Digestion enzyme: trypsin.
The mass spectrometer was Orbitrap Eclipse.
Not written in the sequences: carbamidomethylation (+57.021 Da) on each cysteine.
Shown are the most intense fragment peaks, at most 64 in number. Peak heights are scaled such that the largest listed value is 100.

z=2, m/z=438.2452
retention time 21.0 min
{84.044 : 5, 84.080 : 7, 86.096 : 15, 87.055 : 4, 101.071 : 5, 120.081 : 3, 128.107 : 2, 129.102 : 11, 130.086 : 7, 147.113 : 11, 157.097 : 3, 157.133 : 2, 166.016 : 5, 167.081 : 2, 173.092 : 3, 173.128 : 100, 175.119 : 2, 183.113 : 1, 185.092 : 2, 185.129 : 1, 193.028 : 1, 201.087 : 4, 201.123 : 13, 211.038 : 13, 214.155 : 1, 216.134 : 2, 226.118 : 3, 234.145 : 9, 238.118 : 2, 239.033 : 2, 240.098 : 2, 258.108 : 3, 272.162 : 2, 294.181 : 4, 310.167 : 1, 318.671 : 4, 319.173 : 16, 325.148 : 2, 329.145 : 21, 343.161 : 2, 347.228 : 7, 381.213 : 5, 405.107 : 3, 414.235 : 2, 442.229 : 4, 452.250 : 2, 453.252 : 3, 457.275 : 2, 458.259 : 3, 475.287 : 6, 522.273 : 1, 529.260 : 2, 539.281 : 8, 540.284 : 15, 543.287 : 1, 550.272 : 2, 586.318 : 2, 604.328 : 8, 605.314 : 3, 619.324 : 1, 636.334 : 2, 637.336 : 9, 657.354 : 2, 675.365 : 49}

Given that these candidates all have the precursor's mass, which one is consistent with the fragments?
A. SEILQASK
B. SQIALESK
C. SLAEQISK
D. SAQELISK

Selected: C, SLAEQISK. Number of matched b and y ions: 2 for A, 2 for B, 9 for C and 4 for D.

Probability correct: 99%
Interpreted peaks:
84.044 immonium E-H2O
84.080 immonium K-NH3
86.096 immonium L/I
101.071 immonium Q
129.102 y_1-H2O
130.086 y_1-NH3
147.113 y_1
157.133 internal-LA-CO
173.092 internal-AE-CO
173.128 a_2
183.113 b_2-H2O
185.129 internal-LA
201.087 internal-AE
201.123 b_2
216.134 y_2-H2O
234.145 y_2
240.098 internal-EQ-H2O
258.108 internal-EQ
272.162 b_3
329.145 internal-AEQ
347.228 y_3
442.229 internal-LAEQ
457.275 y_4-H2O
458.259 y_4-NH3
475.287 y_4
529.260 b_5
586.318 y_5-H2O
604.328 y_5
657.354 y_6-H2O
675.365 y_6